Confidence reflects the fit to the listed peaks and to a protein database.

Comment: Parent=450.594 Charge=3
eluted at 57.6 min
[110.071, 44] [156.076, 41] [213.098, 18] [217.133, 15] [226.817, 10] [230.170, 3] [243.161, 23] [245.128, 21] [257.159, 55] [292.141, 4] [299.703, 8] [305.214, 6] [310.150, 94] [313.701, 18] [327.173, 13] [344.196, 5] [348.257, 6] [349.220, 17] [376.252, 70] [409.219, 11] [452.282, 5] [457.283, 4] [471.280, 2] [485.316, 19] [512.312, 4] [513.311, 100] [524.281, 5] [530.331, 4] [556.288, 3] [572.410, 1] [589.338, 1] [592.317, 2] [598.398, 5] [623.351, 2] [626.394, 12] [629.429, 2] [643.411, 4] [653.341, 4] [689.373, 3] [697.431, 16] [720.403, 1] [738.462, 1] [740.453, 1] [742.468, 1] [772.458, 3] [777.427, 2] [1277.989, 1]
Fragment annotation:
* 156.076 = y1 +H
* 213.098 = y2 +G
* 310.150 = y3 +P
* 409.219 = y4 +V
* 556.288 = y5 +F
* 653.341 = y6 +P
* 327.173 = y6²⁺
* 376.252 = b1 +[+304.2071]-A
* 513.311 = b2 +H
* 257.159 = b2²⁺
* 626.394 = b3 +L
* 313.701 = b3²⁺
* 697.431 = b4 +A
* 349.220 = b4²⁺
* 471.280 = b6²⁺ +PF
* 292.141 = y3-H2O
* 348.257 = a1
* 485.316 = a2
* 598.398 = a3
* 217.133 = internal PF-CO
* 245.128 = internal PF
* 344.196 = internal PFV
* 110.071 = imm. H
* 305.214 = whole tag
Proposed sequence: [+304.2071]-AHLAPFVPGH (99%)
Formula: C58[13C]7H97N15[15N]2O14; Share of listed intensity explained: 87%; Bond coverage: 9 of 9; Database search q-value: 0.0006; Residues whose order the peaks leave open: none

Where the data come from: Digestion enzyme: trypsin. For these measurements the instrument was Orbitrap Fusion Lumos.